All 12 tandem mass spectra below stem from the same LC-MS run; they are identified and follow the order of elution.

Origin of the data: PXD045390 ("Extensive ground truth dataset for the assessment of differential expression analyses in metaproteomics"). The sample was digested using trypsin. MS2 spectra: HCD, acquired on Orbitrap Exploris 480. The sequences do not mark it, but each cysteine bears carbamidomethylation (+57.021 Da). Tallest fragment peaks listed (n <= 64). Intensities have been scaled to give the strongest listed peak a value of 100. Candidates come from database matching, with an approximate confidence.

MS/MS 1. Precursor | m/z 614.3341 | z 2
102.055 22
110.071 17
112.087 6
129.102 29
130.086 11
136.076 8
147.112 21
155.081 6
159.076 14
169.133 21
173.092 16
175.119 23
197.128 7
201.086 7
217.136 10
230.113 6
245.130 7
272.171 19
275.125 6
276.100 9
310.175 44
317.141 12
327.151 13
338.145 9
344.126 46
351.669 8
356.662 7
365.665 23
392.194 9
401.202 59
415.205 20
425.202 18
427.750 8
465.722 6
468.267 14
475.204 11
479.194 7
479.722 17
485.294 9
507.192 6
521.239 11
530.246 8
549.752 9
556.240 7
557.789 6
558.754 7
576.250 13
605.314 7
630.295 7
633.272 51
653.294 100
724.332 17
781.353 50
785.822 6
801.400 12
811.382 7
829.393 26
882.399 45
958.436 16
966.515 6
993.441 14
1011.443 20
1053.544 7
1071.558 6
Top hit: LMEQQLPGRR
Confidence: probable, 90%
Monoisotopic mass: 1226.6554 Da | Matched intensity: 12% | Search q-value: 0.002
Interpreted peaks:
175.119	y1
485.294	y4
427.750	y7++
557.789	y9++
245.130	b2
630.295	b5
1053.544	b9
468.267	y4-NH3
966.515	y8-NH3
217.136	a2
102.055	imm(E)
112.087	imm(R-NH3)
Probable second peptide in the scan: AEHHTGPVETGAPMDYK (3+), giving y1 147.112, b2 201.086, y2 310.175, b3 338.145, y3 425.202, b4 475.204, y4 556.240, b5 576.250, b6 633.272, y5 653.294, y6 724.332, y7 781.353, b8 829.393, y8 882.399, b9 958.436, y9 1011.443

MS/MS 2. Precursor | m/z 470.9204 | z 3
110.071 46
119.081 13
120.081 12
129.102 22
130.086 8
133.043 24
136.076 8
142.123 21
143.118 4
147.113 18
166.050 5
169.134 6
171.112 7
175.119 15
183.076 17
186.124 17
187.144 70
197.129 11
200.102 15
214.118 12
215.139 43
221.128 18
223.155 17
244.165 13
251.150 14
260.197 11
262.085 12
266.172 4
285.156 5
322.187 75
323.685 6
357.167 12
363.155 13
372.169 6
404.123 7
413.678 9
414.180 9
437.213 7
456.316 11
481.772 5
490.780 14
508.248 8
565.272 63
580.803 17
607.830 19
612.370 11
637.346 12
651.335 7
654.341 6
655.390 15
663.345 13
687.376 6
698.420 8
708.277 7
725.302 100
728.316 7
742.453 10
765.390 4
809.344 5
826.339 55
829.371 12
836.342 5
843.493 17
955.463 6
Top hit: HLSQALDDSLRR
Confidence: probable, 90%
Monoisotopic mass: 1409.7375 Da | Matched intensity: 13% | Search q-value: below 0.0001
Interpreted peaks:
175.119	y1
266.172	y4++
323.685	y5++
580.803	y10++
637.346	y11++
251.150	b2
765.390	b7
223.155	a2
110.071	imm(H)
Probable second peptide in the scan: ITCGADFR (2+), giving b2 215.139, y2 322.187, y3 437.213, y4 508.248, y5 565.272, y6 725.302

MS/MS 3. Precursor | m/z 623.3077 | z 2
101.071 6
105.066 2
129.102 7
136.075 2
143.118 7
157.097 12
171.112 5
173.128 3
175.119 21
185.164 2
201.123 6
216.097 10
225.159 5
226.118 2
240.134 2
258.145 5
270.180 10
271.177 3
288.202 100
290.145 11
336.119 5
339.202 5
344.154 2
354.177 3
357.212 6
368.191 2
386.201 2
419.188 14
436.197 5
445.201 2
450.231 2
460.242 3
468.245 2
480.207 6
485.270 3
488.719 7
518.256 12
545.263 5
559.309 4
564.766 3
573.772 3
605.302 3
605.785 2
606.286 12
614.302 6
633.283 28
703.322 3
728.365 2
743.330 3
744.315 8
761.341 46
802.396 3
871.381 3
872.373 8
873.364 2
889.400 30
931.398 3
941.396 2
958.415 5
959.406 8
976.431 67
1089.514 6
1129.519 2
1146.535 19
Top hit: VGLSQQDVEDR
Confidence: confident, 99%
Monoisotopic mass: 1244.5997 Da | Matched intensity: 72% | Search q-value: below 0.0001
Interpreted peaks:
175.119	y1
290.145	y2
419.188	y3
518.256	y4
633.283	y5
761.341	y6
889.400	y7
445.201	y7++
976.431	y8
488.719	y8++
1089.514	y9
545.263	y9++
1146.535	y10
573.772	y10++
157.097	b2
270.180	b3
357.212	b4
485.270	b5
743.330	y6-H2O
744.315	y6-NH3
871.381	y7-H2O
872.373	y7-NH3
436.197	y7-H2O++
958.415	y8-H2O
959.406	y8-NH3
480.207	y8-NH3++
1129.519	y10-NH3
564.766	y10-H2O++
339.202	b4-H2O
468.245	b5-NH3
129.102	a2
614.302	parent-H2O++
143.118	int. GL-CO
171.112	int. GL
173.128	int. LS-CO
201.123	int. LS
216.097	int. SQ
240.134	int. GLS-H2O
258.145	int. GLS
344.154	int. SQQ
386.201	int. GLSQ
101.071	imm(Q)

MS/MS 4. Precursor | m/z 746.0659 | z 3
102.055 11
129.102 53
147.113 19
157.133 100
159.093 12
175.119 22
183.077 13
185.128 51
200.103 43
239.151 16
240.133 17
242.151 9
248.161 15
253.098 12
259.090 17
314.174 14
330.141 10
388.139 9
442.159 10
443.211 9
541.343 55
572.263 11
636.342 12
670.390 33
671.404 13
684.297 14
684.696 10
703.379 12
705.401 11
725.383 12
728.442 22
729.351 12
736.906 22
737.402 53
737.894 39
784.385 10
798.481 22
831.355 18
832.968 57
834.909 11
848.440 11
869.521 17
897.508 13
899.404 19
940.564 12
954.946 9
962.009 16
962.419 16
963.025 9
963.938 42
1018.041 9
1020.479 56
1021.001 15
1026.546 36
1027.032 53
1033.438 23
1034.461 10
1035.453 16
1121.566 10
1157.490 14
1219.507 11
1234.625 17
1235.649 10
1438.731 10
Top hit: AIEEEPKLQEEAAKEPVVAR
Confidence: confident, 99%
Monoisotopic mass: 2235.1747 Da | Matched intensity: 39% | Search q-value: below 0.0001
Interpreted peaks:
175.119	y1
541.343	y5
670.390	y6
798.481	y7
869.521	y8
940.564	y9
832.968	y15++
897.508	y16++
962.009	y17++
1026.546	y18++
684.696	y18+++
185.128	b2
314.174	b3
443.211	b4
572.263	b5
1438.731	b13
848.440	b15++
157.133	a2
388.139	int. EEE
725.383	int. PKLQEE
102.055	imm(E)

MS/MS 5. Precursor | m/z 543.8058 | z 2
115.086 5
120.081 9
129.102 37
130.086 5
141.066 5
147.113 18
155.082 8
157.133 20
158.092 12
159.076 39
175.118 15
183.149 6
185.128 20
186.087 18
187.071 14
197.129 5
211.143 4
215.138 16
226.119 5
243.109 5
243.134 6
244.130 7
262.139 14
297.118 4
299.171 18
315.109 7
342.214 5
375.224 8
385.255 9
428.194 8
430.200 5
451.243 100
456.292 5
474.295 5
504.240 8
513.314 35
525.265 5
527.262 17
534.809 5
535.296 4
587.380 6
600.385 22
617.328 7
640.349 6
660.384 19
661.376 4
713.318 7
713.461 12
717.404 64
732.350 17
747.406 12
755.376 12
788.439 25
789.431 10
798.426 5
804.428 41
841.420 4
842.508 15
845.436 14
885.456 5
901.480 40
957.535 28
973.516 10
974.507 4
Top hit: LANAGFGAPLR
Confidence: confident, 99%
Monoisotopic mass: 1085.5982 Da | Matched intensity: 30% | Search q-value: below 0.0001
Interpreted peaks:
175.118	y1
385.255	y3
456.292	y4
513.314	y5
660.384	y6
717.404	y7
788.439	y8
973.516	y10
185.128	b2
299.171	b3
158.092	y1-NH3
885.456	y9-NH3
157.133	a2
535.296	parent-NH3++
226.119	int. GAP
243.109	int. NAG
120.081	imm(F)
Probable second peptide in the scan: KDELGALLAR (2+), giving b2 244.130, y6 600.385, y7 713.461, y8 842.508, y9 957.535

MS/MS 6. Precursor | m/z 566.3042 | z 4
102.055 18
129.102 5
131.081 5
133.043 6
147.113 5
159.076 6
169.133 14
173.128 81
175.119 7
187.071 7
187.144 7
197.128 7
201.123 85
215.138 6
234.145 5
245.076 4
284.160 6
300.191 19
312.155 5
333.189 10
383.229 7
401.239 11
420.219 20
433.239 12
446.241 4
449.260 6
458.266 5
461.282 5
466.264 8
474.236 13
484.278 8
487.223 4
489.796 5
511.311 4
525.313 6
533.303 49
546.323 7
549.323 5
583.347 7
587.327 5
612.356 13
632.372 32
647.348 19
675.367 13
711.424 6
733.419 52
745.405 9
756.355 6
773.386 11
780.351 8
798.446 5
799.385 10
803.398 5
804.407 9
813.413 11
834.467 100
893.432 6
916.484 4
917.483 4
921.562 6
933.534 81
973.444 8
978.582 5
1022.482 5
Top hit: IM(ox)NVIGEPVDEAGPLVTAHKR
Confidence: probable, 90%
Monoisotopic mass: 2261.1838 Da | Matched intensity: 16% | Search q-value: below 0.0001
Interpreted peaks:
175.119	y1
511.311	y4
612.356	y5
711.424	y6
921.562	y8
461.282	y8++
978.582	y9
489.796	y9++
525.313	y10++
647.348	y12++
745.405	y14++
474.236	b4
587.327	b5
773.386	b7
197.128	b2-CH4SO
756.355	b7-NH3
446.241	a4
102.055	imm(E)
Probable second peptide in the scan: VGLEHDELEELAQSK (3+), giving y1 147.113, y2 234.145, y4 433.239, y5 546.323, y6 675.367, b7 780.351, y7 804.407, b8 893.432, b9 1022.482

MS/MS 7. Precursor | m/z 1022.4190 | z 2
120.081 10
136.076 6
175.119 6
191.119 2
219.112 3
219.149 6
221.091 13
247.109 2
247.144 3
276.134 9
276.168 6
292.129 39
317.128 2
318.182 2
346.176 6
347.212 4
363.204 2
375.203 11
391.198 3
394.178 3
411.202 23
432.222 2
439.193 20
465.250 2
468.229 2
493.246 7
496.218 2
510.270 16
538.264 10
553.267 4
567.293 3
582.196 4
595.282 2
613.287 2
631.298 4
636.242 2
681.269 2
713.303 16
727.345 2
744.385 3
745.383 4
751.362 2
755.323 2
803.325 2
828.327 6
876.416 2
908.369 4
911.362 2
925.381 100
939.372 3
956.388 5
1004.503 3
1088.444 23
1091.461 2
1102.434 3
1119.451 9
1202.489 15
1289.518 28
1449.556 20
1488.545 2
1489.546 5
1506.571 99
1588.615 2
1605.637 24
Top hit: YGAFVGCSNYPDCNYTR
Confidence: confident, 99%
Monoisotopic mass: 2042.8251 Da | Matched intensity: 86% | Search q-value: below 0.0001
Interpreted peaks:
175.119	y1
276.168	y2
553.267	y4
713.303	y5
828.327	y6
925.381	y7
1088.444	y8
1202.489	y9
1289.518	y10
1449.556	y11
1506.571	y12
803.325	y13++
221.091	b2
292.129	b3
439.193	b4
538.264	b5
595.282	b6
755.323	b7
956.388	b9
1119.451	b10
908.369	y7-NH3
1488.545	y12-H2O
1489.546	y12-NH3
1588.615	y13-NH3
939.372	b9-NH3
1102.434	b10-NH3
411.202	a4
510.270	a5
567.293	a6
1091.461	a10
191.119	int. AF-CO
219.112	int. AF
219.149	int. FV-CO
247.144	int. FV
276.134	int. GAF
317.128	int. VGC
318.182	int. AFV
375.203	int. GAFV
120.081	imm(F)
136.076	imm(Y)

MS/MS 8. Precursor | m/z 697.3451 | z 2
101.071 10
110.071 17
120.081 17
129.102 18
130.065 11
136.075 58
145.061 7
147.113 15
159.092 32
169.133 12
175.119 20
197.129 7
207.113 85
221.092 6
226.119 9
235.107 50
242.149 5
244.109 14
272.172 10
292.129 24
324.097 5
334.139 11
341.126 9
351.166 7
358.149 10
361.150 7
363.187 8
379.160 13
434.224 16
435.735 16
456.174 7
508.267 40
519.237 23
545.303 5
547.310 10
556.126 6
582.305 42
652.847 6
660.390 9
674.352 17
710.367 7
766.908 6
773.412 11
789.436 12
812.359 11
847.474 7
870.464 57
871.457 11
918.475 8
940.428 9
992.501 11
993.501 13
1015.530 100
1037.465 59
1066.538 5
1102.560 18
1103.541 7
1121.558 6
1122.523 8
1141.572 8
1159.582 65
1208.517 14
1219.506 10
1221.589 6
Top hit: AYGSPEELLASEK
Confidence: confident, 99%
Monoisotopic mass: 1392.6773 Da | Matched intensity: 50% | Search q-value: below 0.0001
Interpreted peaks:
147.113	y1
363.187	y3
434.224	y4
547.310	y5
660.390	y6
789.436	y7
918.475	y8
1015.530	y9
508.267	y9++
1102.560	y10
1159.582	y11
235.107	b2
292.129	b3
379.160	b4
129.102	y1-H2O
1141.572	y11-H2O
361.150	b4-H2O
207.113	a2
351.166	a4
145.061	int. GS
221.092	int. YG
136.075	imm(Y)

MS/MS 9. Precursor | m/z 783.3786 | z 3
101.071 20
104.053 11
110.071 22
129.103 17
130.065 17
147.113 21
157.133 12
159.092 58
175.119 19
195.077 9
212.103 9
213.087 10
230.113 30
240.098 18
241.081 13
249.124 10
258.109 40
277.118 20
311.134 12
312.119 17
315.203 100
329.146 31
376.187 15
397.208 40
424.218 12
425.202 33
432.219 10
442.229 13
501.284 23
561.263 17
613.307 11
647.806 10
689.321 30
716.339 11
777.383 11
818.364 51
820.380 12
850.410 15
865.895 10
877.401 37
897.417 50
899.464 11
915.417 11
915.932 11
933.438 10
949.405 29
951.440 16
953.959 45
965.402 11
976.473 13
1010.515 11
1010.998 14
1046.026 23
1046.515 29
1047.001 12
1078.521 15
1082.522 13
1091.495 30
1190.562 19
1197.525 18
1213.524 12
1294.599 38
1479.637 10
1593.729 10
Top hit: QEAIISFQHPDHDTEVWPAK
Confidence: confident, 99%
Monoisotopic mass: 2347.1233 Da | Matched intensity: 56% | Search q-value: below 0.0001
Interpreted peaks:
147.113	y1
315.203	y3
501.284	y4
1082.522	y9
1294.599	y11
647.806	y11++
716.339	y12++
897.417	y15++
953.959	y16++
1010.515	y17++
1046.026	y18++
258.109	b2
329.146	b3
442.229	b4
129.103	y1-H2O
240.098	b2-H2O
241.081	b2-NH3
311.134	b3-H2O
312.119	b3-NH3
424.218	b4-H2O
425.202	b4-NH3
899.464	b8-H2O
865.895	b15-H2O++
915.417	b16-H2O++
915.932	b16-NH3++
101.071	a1
230.113	a2
777.383	parent-H2O+++
213.087	int. PD
110.071	imm(H)
159.092	imm(W)
Probable second peptide in the scan: IGEVHDGAATMDWM(ox)EQEQER (3+), giving y1 175.119, y3 432.219, y4 561.263, y5 689.321, y6 818.364, b9 850.410, y7 965.402, b12 1197.525

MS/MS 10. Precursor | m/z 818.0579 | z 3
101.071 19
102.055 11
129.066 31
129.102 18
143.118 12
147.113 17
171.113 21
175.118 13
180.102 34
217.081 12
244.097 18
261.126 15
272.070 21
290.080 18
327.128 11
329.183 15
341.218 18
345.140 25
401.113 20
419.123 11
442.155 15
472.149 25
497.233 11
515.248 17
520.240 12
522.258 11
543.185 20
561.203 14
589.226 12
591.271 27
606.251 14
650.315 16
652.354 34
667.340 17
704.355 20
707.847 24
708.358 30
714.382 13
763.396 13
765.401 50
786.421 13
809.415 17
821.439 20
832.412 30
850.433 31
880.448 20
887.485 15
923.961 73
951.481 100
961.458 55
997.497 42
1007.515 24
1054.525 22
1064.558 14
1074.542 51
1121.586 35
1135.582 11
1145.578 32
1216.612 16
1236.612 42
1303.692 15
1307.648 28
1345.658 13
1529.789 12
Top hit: GADTNFSTEPEPAKADIAYDAIR
Confidence: confident, 99%
Monoisotopic mass: 2451.1554 Da | Matched intensity: 30% | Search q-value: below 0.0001 | From protein: GntR family transcriptional regulator (pRL100212, Q1M7U1)
Interpreted peaks:
175.118	y1
1007.515	y9
1303.692	y12
652.354	y12++
1529.789	y14
765.401	y14++
880.448	y16++
923.961	y17++
997.497	y18++
1054.525	y19++
129.066	b2
345.140	b4
606.251	b6
327.128	b4-H2O
442.155	b5-NH3
589.226	b6-NH3
101.071	a2
102.055	imm(E)
Probable second peptide in the scan: VAGTADGITSLQM(ox)DIK (2+), giving y1 147.113, b2 171.113, b4 329.183, b6 515.248, y4 522.258, y5 650.315, y6 763.396, y7 850.433, y8 951.481, y9 1064.558, y10 1121.586, y11 1236.612, y12 1307.648

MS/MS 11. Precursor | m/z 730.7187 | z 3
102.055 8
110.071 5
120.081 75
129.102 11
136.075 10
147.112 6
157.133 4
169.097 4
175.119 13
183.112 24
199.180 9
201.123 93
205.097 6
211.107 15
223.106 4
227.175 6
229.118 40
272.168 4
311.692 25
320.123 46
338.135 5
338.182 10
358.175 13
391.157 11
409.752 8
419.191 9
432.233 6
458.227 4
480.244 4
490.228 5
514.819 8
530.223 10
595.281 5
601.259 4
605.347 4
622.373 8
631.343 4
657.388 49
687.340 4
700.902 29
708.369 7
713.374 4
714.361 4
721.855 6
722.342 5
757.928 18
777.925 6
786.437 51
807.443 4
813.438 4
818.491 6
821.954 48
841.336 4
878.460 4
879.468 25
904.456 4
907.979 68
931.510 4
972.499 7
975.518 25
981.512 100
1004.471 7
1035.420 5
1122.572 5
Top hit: EVFGDAGNSPSTPLPVPPRPR
Confidence: confident, 99%
Monoisotopic mass: 2189.1229 Da | Matched intensity: 78% | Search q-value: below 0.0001
Interpreted peaks:
175.119	y1
272.168	y2
622.373	y5
311.692	y5++
818.491	y7
409.752	y7++
514.819	y9++
657.388	y12++
700.902	y13++
757.928	y14++
786.437	y15++
821.954	y16++
879.468	y17++
907.979	y18++
981.512	y19++
229.118	b2
605.347	y5-NH3
777.925	y15-NH3++
813.438	y16-NH3++
972.499	y19-H2O++
211.107	b2-H2O
358.175	b3-H2O
530.223	b5-H2O
601.259	b6-H2O
102.055	a1
201.123	a2
205.097	int. FG
320.123	int. FGD
419.191	int. VFGD
120.081	imm(F)

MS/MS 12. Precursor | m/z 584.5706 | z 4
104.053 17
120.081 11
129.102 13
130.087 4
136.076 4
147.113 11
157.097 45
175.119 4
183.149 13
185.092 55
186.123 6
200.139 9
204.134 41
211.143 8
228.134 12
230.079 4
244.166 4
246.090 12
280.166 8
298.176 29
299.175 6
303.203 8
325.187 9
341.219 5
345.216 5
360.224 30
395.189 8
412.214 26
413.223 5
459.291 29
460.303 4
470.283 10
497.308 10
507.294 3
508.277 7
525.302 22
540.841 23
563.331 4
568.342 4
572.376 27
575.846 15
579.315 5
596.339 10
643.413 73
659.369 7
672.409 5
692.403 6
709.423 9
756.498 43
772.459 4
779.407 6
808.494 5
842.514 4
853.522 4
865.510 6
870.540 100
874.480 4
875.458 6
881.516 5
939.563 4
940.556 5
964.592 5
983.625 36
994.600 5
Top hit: MNLPNIIRPEHTFIGVSAPTK
Confidence: probable, 90%
Monoisotopic mass: 2334.2518 Da | Matched intensity: 13% | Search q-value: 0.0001
Interpreted peaks:
147.113	y1
345.216	y3
659.369	y7
772.459	y8
579.315	y11++
246.090	b2
525.302	b9++
129.102	y1-H2O
130.087	y1-NH3
874.480	y16-H2O++
779.407	b7-NH3
104.053	imm(M)
120.081	imm(F)
Probable second peptide in the scan: SPINLAIVGVGK (2+), giving b2 185.092, y2 204.134, b3 298.176, y3 303.203, y4 360.224, y5 459.291, y6 572.376, b6 596.339, y7 643.413, b7 709.423, y8 756.498, b8 808.494, b9 865.510, y9 870.540, y10 983.625